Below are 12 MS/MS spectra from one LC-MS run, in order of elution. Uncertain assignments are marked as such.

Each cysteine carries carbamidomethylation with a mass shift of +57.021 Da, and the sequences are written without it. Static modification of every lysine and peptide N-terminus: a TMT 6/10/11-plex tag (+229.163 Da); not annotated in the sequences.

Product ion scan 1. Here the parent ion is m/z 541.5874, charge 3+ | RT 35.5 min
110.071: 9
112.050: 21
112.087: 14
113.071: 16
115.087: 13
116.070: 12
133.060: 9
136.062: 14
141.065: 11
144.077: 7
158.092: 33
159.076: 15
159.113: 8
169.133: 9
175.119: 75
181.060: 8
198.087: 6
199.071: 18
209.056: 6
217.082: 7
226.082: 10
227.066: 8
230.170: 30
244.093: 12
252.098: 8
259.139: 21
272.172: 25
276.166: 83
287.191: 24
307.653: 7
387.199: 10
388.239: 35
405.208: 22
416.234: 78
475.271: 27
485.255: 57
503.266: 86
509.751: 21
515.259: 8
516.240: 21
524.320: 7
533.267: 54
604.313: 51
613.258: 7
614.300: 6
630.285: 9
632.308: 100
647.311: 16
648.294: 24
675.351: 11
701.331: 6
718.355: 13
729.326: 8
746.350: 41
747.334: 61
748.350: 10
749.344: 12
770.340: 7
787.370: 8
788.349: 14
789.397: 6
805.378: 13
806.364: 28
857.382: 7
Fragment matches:
ion	m/z
imm R-NH3	112.09
int GT-H2O	141.07
y1-NH3	158.09
int GT	159.08
y1	175.12
int ES-H2O	199.07
int ES	217.08
cleaved tag	230.17
int N(deam)AG	244.09
y2-NH3	259.14
y2	276.17
b1	287.19
y3-H2O	387.20
a2	388.24
y3	405.21
b2	416.23
a3	475.27
b3-H2O	485.26
b3	503.27
y4-H2O	515.26
y4-NH3	516.24
y4	533.27
a4	604.31
b4-H2O	614.30
y5-NH3	630.29
b4	632.31
y5	647.31
b5-H2O	729.33
b5	747.33
y6	748.35
y7-H2O	787.37
y7-NH3	788.35
y7	805.38
b7-H2O	857.38
Match: GESEN(deam)AGTNQETR
Match confidence: low
Next best: GESENAGTN(deam)QETR (low)
Localization is not certain.
Protein match: Serine/arginine-rich splicing factor 4 (SRSF4, Q08170) | Precursor neutral mass: 1621.740 Da

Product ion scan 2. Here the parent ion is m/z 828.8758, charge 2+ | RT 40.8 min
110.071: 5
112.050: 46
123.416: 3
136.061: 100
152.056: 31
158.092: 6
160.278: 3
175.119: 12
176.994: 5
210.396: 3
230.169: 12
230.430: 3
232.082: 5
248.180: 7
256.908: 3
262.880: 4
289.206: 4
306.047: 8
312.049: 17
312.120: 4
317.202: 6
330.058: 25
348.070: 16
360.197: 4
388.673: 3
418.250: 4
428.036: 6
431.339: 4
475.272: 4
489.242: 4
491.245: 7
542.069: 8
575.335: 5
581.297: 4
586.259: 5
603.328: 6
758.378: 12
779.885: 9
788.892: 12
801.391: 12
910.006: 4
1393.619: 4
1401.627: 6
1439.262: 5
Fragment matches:
ion	m/z
y1-NH3	158.09
y1	175.12
cleaved tag	230.17
a1	289.21
b1	317.20
y3	360.20
b2	418.25
b3	475.27
y4	489.24
a4	575.34
b4	603.33
y7	758.38
p-H3PO4 2+	779.89
b6-H3PO4	801.39
Match: STGQES(ph)PTAENAR
Match confidence: very high
Modified residues: phosphorylation on S6 | Calculated monoisotopic mass: 1655.7355 Da | Protein match: Ribosomal biogenesis protein LAS1L (LAS1L, Q9Y4W2) | Precursor neutral mass: 1655.737 Da | Order not fixed by the main ion series: E5-S6, P7-A9, N11-A12

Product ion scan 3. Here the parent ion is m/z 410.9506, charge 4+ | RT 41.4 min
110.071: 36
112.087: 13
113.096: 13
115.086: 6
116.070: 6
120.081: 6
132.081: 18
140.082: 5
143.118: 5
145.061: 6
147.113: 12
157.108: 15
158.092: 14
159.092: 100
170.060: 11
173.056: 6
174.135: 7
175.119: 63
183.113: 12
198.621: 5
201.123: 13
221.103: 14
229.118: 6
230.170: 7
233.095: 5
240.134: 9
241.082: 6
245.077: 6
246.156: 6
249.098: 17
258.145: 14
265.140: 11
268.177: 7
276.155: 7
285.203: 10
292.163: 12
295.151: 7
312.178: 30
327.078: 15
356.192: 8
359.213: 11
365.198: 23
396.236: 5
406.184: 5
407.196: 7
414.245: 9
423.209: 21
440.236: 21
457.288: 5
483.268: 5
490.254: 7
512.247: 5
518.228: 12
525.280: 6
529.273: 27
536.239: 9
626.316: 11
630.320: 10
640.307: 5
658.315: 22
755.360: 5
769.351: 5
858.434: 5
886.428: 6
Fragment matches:
ion	m/z
imm R-NH3	112.09
y1-H2O	157.11
y1-NH3	158.09
y1	175.12
cleaved tag	230.17
y2	246.16
y5 2+	265.14
p-NH3 4+	406.18
y5-NH3	512.25
y5	529.27
Match: TGS(ph)LTDEPADPAR selected as M+2
Match confidence: very low
Next best: TGSLT(ph)DEPADPAR selected as M+2 (very low); T(ph)GSLTDEPADPAR selected as M+2 (very low)
Localization is not certain.
Precursor neutral mass: 1639.773 Da (M+2 peak)

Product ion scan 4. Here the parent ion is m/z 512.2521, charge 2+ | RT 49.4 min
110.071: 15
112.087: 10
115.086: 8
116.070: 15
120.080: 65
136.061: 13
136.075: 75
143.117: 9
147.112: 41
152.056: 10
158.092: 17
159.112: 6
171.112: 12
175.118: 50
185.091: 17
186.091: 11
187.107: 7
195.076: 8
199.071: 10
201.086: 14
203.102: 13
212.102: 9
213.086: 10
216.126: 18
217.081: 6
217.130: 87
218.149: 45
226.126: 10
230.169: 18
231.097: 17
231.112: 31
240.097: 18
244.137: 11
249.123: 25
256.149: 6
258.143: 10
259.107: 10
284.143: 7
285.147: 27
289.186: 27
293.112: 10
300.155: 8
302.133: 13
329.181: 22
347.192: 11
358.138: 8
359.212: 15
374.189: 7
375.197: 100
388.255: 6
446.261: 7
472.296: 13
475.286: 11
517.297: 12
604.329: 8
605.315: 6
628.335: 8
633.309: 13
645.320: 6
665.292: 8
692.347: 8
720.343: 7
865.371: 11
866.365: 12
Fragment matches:
ion	m/z
y1	116.07
y2-H2O	185.09
y2	203.10
cleaved tag	230.17
b1	359.21
b2	472.30
y6	665.29
Match: ELT(ph)PASP
Match confidence: very low
Next best: ELTPAS(ph)P (very low)
Localization is not certain.
Precursor neutral mass: 1022.490 Da

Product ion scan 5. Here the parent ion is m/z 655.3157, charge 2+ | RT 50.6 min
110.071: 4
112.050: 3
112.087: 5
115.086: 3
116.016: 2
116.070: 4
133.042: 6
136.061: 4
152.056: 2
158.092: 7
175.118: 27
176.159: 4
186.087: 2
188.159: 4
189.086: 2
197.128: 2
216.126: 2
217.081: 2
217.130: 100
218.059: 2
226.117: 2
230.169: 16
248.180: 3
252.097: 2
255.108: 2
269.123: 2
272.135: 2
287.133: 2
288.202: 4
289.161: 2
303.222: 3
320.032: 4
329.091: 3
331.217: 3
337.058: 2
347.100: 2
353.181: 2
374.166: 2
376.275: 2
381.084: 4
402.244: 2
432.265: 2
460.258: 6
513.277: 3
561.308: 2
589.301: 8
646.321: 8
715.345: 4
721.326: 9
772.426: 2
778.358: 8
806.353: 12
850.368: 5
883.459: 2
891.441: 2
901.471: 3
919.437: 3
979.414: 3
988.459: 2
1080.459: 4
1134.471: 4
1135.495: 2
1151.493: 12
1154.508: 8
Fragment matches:
ion	m/z
imm R-NH3	112.09
imm C(cam)	133.04
y1-NH3	158.09
y1	175.12
cleaved tag	230.17
y2-NH3	287.13
a1	303.22
int EGC-H2O	329.09
b1	331.22
int EGC	347.10
y3-NH3	374.17
a2	432.27
b2	460.26
a3	561.31
b3	589.30
b4	646.32
y6	721.33
a5	778.36
b5	806.35
y7	850.37
a6	891.44
b6	919.44
y8	979.41
b7-H2O	988.46
Match: TEEGCLSER
Match confidence: very high
Modified residues: only the fixed ones | Calculated monoisotopic mass: 1308.6183 Da | Protein match: Fatty acid synthase (FASN, P49327) | Precursor neutral mass: 1308.617 Da | Order not fixed by the main ion series: S7-E8

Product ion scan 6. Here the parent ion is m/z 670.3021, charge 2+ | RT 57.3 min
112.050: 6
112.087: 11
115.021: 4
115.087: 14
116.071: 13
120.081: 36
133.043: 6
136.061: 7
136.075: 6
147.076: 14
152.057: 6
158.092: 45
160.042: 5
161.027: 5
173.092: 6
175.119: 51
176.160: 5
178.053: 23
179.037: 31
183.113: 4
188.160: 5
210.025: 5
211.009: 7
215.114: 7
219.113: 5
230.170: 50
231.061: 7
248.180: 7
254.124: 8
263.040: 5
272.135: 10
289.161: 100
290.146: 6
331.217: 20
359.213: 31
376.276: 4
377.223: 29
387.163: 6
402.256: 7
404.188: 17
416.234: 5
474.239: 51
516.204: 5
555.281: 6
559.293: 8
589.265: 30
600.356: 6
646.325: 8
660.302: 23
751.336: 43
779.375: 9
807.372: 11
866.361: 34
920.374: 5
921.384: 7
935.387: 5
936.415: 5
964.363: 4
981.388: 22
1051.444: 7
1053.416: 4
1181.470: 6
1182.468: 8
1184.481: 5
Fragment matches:
ion	m/z
imm R-NH3	112.09
imm F	120.08
y1-NH3	158.09
y1	175.12
y2-NH3	215.11
int AF	219.11
cleaved tag	230.17
int N(deam)D	231.06
y3-NH3	272.14
y3	289.16
a1	331.22
b1	359.21
y4-NH3	387.16
y4	404.19
b2	474.24
y5-NH3	516.20
b3	589.27
b4	660.30
y7	751.34
a5	779.38
b5	807.37
y8	866.36
b6	936.42
y9-NH3	964.36
y9	981.39
b7	1051.44
Match: EN(deam)DAFEDGGR
Match confidence: very high
Modified residues: deamidation on N2 | Calculated monoisotopic mass: 1338.5891 Da | Protein match: Optineurin (OPTN, Q96CV9) | Precursor neutral mass: 1338.590 Da | Order not fixed by the main ion series: none

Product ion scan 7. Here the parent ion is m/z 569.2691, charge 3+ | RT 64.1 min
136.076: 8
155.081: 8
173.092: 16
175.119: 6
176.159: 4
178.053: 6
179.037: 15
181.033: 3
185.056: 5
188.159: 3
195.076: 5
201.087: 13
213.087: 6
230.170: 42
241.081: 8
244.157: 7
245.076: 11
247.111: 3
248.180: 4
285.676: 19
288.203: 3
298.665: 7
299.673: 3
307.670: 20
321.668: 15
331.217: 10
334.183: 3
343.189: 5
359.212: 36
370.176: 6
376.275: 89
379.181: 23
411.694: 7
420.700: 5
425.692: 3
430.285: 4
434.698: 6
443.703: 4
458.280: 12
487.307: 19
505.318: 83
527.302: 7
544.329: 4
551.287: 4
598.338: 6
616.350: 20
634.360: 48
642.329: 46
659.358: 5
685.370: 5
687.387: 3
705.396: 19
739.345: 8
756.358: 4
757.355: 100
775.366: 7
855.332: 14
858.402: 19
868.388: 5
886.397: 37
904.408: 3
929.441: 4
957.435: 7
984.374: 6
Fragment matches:
ion	m/z
y1	175.12
cleaved tag	230.17
a1	331.22
b1	359.21
y8-H2O 2+	370.18
y8 2+	379.18
a2	430.29
b2	458.28
b3-H2O	527.30
b4-H2O	642.33
y8-H2O	739.35
y8	757.36
b6-H2O	858.40
b7-H2O	929.44
y10	957.44
Match: EVSDSEAGGGPQGER selected as M+2
Match confidence: very low
Precursor neutral mass: 1704.785 Da (M+2 peak)

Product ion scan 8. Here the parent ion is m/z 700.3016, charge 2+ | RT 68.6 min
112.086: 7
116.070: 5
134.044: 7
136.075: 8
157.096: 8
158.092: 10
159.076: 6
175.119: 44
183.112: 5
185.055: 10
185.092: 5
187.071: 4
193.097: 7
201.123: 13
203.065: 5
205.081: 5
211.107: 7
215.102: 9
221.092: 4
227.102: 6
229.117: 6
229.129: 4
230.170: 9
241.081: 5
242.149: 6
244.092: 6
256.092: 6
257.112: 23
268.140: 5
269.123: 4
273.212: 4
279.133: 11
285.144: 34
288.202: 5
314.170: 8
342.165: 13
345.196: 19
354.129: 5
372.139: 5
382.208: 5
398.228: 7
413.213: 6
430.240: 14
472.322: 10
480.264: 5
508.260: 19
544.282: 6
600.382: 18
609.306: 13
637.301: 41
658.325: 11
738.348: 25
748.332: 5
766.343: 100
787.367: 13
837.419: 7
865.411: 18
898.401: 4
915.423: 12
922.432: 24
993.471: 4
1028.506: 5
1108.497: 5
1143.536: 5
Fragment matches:
ion	m/z
y1	134.04
imm Y	136.08
y2-H2O	187.07
y2	205.08
cleaved tag	230.17
int GAD	244.09
b1	345.20
a2	480.26
b2	508.26
a3	609.31
b3	637.30
a4	738.35
b4-H2O	748.33
b4	766.34
a5	837.42
b5	865.41
b6	922.43
b7	993.47
b8	1108.50
Match: DYEEVGADSAD
Match confidence: high
Modified residues: only the fixed ones | Calculated monoisotopic mass: 1398.5990 Da | Protein match: Tubulin alpha-1C chain (TUBA1C, Q9BQE3) | Precursor neutral mass: 1398.589 Da | Order not fixed by the main ion series: none

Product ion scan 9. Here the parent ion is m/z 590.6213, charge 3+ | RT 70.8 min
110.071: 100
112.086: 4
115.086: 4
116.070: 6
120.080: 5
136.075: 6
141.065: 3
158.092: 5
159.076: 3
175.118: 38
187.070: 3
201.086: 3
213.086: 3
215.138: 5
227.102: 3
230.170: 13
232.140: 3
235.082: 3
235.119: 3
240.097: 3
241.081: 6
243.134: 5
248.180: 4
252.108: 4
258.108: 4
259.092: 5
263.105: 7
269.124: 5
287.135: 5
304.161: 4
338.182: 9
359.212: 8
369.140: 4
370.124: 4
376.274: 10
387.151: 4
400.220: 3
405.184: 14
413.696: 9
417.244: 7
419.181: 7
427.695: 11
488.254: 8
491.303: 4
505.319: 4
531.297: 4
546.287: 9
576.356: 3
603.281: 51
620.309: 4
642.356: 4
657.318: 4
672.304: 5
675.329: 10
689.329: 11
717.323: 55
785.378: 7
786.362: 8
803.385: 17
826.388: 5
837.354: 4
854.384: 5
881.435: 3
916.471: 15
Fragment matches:
ion	m/z
imm H	110.07
imm R-NH3	112.09
y1-NH3	158.09
y1	175.12
int EL-CO	215.14
cleaved tag	230.17
int QE-H2O	240.10
int EE-H2O	241.08
int EL	243.13
int NH	252.11
int QE	258.11
int EE	259.09
y2-NH3	287.14
y2	304.16
b1	359.21
int QEE-H2O	369.14
int QEE	387.15
y3-NH3	400.22
y3	417.24
b5-NH3 2+	419.18
b5 2+	427.70
b2	488.25
y4	546.29
b3	603.28
y5-H2O	657.32
y5	675.33
a4	689.33
b4	717.32
y6-H2O	785.38
y6-NH3	786.36
y6	803.39
a5	826.39
b5-NH3	837.35
b5	854.38
y7	916.47
Match: EEN(deam)NHLQEELER
Match confidence: very high
Modified residues: deamidation on N3 | Calculated monoisotopic mass: 1768.8431 Da | Protein match: Thyroid receptor-interacting protein 11 (TRIP11, Q15643) | Precursor neutral mass: 1768.842 Da | Order not fixed by the main ion series: none

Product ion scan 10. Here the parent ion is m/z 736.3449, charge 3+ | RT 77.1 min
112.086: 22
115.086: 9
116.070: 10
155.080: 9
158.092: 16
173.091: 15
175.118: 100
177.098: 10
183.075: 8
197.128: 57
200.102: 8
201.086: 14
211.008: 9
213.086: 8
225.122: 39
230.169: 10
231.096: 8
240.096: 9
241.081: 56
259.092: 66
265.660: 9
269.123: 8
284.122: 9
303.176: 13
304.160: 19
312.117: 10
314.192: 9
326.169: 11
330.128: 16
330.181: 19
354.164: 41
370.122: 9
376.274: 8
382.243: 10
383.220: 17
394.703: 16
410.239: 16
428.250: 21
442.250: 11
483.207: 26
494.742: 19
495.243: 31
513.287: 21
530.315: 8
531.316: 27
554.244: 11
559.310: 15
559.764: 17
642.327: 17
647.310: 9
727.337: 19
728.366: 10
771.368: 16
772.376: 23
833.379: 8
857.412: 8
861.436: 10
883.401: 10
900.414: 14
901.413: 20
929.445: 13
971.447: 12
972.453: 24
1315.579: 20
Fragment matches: none
Match: none found
Precursor neutral mass: 2206.013 Da

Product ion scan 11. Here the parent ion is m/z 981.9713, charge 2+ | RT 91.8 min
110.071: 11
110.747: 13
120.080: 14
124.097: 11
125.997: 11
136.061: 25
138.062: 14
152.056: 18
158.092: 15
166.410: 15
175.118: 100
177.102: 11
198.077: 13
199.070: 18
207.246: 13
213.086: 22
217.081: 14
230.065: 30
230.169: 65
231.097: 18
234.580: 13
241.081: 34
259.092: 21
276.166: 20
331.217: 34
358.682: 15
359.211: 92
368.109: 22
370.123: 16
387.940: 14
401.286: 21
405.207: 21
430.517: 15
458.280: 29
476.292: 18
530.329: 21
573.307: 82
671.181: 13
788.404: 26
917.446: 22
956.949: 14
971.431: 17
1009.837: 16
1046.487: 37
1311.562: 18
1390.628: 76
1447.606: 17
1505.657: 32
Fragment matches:
ion	m/z
y1-NH3	158.09
y1	175.12
cleaved tag	230.17
int EE-CO	231.10
int EE-H2O	241.08
int EE	259.09
a1	331.22
b1	359.21
y3	401.29
b2	458.28
y4	530.33
b3	573.31
b5	788.40
b6	917.45
b7	1046.49
y11	1390.63
y12	1505.66
Match: EVN(deam)SQEEEEEELLR
Match confidence: very high
Modified residues: deamidation on N3 | Calculated monoisotopic mass: 1961.9269 Da | Protein match: BRCA1-A complex subunit RAP80 (UIMC1, Q96RL1) | Precursor neutral mass: 1961.928 Da | Order not fixed by the main ion series: S4-Q5

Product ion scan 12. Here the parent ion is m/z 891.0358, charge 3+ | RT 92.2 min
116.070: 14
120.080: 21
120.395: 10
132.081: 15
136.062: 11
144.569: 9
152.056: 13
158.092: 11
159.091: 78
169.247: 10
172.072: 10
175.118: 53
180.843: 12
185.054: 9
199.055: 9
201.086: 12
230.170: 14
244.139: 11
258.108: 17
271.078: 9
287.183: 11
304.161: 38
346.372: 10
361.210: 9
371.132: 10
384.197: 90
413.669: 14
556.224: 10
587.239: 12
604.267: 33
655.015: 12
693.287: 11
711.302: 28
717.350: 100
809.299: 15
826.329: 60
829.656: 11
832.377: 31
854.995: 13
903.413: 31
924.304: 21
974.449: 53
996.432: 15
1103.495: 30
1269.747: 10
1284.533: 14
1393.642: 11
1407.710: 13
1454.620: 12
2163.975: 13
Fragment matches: none
Match: no peptide assigned
Precursor neutral mass: 2670.086 Da

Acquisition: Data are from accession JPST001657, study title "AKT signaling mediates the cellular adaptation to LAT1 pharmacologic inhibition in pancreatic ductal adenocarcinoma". Sample: Homo sapiens. Recorded for this sample: strain: MIA PaCa-2; material: cells. Digestion of the proteins employed trypsin. The mass spectrometer used for acquisition was Q Exactive.